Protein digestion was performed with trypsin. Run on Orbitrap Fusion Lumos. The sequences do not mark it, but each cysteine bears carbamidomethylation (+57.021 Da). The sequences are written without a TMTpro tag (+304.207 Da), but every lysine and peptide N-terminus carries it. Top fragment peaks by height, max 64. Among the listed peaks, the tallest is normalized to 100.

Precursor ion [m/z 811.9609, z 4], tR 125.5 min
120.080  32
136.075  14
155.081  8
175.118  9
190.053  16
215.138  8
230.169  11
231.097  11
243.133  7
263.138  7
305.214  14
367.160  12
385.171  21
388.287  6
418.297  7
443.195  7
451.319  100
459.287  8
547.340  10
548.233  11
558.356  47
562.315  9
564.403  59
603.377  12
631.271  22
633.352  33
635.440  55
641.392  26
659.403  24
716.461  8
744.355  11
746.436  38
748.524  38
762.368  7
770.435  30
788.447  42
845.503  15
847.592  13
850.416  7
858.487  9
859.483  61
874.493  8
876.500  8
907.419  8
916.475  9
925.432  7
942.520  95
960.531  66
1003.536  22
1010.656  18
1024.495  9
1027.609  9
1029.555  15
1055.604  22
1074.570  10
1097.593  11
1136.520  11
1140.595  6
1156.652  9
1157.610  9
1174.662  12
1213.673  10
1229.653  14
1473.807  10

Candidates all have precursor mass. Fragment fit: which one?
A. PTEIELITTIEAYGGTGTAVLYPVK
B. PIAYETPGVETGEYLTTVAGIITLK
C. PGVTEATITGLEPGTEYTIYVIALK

C - PGVTEATITGLEPGTEYTIYVIALK. b and y ions matched in the spectrum: 3 for A, 2 for B and 14 for C.

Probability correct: 95%
Peak annotations: Y immonium (136.075), internal-PG (155.081), internal-TI (215.138), internal-TE (231.097), internal-LE (243.133), internal-YV (263.138), cleaved tag (305.214), internal-EPGT (385.171), y1 (451.319), b2 (459.287), internal-PGTEY (548.233), b3 (558.356), y2 (564.403), y3 (635.440), b4-H2O (641.392), b4 (659.403), y4 (748.524), b5-H2O (770.435), b5 (788.447), y5 (847.592), b6 (859.483), b7-H2O (942.520), b7 (960.531), y6 (1010.656), b8-H2O (1055.604), b9-H2O (1156.652), b9 (1174.662), b10-H2O (1213.673), b12 (1473.807)